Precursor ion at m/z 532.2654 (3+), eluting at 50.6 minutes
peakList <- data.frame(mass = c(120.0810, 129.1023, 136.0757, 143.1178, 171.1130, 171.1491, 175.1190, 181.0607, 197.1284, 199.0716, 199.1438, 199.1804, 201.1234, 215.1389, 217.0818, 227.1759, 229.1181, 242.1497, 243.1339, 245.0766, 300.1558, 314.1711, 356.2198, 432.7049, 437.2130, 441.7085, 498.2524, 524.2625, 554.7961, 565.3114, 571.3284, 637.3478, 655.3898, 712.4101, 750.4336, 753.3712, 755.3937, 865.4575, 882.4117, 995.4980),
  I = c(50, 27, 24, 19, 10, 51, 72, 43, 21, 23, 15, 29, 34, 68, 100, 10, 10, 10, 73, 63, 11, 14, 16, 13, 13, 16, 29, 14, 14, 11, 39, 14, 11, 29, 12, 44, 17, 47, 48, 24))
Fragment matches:
  175.1190 y1 +R
  437.2130 y3 +FD
  565.3114 y4 +K
  753.3712 y6 +GM
  882.4117 y7 +E
  441.7085 y7(2+)
  995.4980 y8 +I
  498.2524 y8(2+)
  554.7961 y9(2+) +I
  245.0766 b2 +DE
  432.7049 y7-H2O(2+)
  217.0818 a2
  199.1804 int(II-CO)
  215.1389 int(EL-CO)
  227.1759 int(II)
  243.1339 int(EL)
  300.1558 int(IEG)
  356.2198 int(LEI)
  120.0810 imm(F)
Rank 1: DELEIIEGMKFDR
Reliability: firm, 99%
Other contenders: none in contention
Mods: none; Monoisotopic mass: 1593.7709 Da; Error: +2.2 ppm; Cleavages seen: 8 of 12; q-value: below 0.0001; Specificity: one end was not made by the enzyme; Stretches of unproven order: D1-E2, L3-E4, G8-M9, F11-D12

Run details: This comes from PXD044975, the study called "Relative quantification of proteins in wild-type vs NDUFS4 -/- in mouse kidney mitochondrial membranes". The sample under study is from Mus musculus. The study examines how loss of complex I subunit NDUFS4, in a mouse model of Leigh syndrome, affects complex I structure, assembly and function. This dataset gives label-free relative quantification of proteins in kidney mitochondrial membranes from wild-type and ndufs4 knockout littermates, with repeated injections of one sample per genotype. Experimental condition: material: kidney mitochondrial membranes; genotype: wild type; health: healthy; time: age 4-5 weeks. The proteins were cleaved with trypsin. The instrument in this experiment was Q Exactive HF; ions were fragmented by HCD.